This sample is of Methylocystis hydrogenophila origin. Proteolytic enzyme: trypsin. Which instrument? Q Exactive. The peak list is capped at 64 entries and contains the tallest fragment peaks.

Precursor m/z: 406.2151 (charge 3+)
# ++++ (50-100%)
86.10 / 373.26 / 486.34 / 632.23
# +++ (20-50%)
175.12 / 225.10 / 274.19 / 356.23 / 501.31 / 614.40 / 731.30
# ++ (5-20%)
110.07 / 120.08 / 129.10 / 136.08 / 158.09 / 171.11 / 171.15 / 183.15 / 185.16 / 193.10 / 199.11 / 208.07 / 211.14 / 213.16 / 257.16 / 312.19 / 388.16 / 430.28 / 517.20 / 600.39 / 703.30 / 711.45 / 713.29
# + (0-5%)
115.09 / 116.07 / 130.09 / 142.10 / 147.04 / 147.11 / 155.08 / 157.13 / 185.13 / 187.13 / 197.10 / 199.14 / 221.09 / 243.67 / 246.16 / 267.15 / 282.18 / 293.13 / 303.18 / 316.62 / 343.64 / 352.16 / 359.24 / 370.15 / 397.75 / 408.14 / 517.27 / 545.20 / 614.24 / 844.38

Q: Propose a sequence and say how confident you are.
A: SHYEDVLVVR (prob. 0.99)

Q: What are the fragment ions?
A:
373.26,y3+
86.10,imm L/I
632.23,b5+
486.34,y4+
356.23,y3-NH3+
274.19,y2+
175.12,y1+
225.10,b2+
731.30,b6+
388.16,b3+
185.16,int VL-CO
517.20,b4+
136.08,imm Y
257.16,y2-NH3+
703.30,a6+
110.07,imm H
171.15,int VV-CO
213.16,int VL
713.29,b6-H2O+
158.09,y1-NH3+
199.14,int VV
243.67,y4++
408.14,int YED
545.20,int HYED
197.10,a2+
187.13,y3++
844.38,b7+
316.62,b5++
370.15,b3-H2O+